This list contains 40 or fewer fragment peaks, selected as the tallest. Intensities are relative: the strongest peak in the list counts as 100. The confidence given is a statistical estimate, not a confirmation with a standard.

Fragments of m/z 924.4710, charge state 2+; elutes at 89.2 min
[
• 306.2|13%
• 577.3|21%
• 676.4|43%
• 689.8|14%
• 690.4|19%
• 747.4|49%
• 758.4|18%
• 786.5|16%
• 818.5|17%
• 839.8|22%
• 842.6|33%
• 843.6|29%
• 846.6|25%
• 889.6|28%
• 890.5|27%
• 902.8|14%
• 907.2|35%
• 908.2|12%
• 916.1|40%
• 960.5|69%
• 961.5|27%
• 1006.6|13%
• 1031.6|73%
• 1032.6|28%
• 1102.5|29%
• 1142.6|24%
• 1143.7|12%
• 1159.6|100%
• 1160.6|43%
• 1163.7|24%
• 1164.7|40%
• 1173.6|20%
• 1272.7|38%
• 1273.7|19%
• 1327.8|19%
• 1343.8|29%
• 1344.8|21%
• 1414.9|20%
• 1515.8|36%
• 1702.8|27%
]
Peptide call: (cam)-LYTSYGTYGFLHQIK (0.30)
Neutral mass: 1846.927 Da
Matched peaks: 306.2 is a2; 758.4 is y13 2+; 839.8 is y14 2+; 842.6 is y7; 1006.6 is b8; 1163.7 is y10

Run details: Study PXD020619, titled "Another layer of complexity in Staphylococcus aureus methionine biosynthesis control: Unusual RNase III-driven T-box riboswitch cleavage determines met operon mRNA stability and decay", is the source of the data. Sampled organism(s): Staphylococcus aureus subsp. aureus str. Newman. Experimental condition: strain: Newman; material: cells; medium: chemically defined medium without methionine; treatment: methionine addition after methionine deprivation; dose: 10 mM methionine; time: 240 min after methionine addition; method: Orbitrap Elite, label-free. Peptides were produced with trypsin as the protease. Which fragmentation method? CID. MS2 resolution: low (0.5 m/z tolerance).